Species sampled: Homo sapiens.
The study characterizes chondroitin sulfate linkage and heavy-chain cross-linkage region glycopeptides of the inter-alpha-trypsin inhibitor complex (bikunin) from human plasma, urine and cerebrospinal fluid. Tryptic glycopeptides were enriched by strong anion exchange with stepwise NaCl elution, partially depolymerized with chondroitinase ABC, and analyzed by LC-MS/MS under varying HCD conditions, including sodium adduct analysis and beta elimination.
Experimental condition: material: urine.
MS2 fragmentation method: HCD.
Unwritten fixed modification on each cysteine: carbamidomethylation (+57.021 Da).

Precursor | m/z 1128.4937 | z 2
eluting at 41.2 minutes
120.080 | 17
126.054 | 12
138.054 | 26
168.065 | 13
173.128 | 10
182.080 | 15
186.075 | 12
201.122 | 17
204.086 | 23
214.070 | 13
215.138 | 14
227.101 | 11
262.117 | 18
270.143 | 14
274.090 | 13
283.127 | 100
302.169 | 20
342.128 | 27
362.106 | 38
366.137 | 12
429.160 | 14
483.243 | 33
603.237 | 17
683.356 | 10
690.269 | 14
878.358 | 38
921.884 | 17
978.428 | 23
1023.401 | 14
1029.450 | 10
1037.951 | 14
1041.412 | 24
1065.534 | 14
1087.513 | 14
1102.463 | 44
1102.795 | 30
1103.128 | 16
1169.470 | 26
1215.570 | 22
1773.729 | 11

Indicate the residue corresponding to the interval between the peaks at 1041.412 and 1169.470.
The two peaks differ by 128.058; this matches glutamine (Q), residue mass 128.059.

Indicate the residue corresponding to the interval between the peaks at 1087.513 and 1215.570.
Gap of 128.057 observed, consistent with residue mass 128.059 for glutamine (Q).

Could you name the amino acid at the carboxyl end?
Tyrosine, symbol Y.

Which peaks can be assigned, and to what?
m/z 120.08: immonium F
m/z 173.13: internal TV-CO
m/z 182.08: y1
m/z 201.12: internal TV
m/z 215.14: internal IT
m/z 227.10: internal PE
m/z 262.12: b2
m/z 283.13: y2
m/z 302.17: internal SIT
m/z 342.13: internal PED
m/z 429.16: internal PEDS
m/z 483.24: y4
m/z 603.24: b5
m/z 683.36: y6
m/z 690.27: b6
m/z 1023.40: b9-H2O
m/z 1041.41: b9
m/z 1087.51: y10
m/z 1169.47: b10
m/z 1215.57: y11
m/z 1773.73: b16

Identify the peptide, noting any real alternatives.
1) FNPEDSSTYQSTSETVSITY (prob. 99%)

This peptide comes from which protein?
Pepsin A-4 (PGA4, P0DJD7), residues 118 to 137; number of other genes with the same peptide: 2.

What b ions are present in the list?
b2, b5, b6, b9, b10 and b16.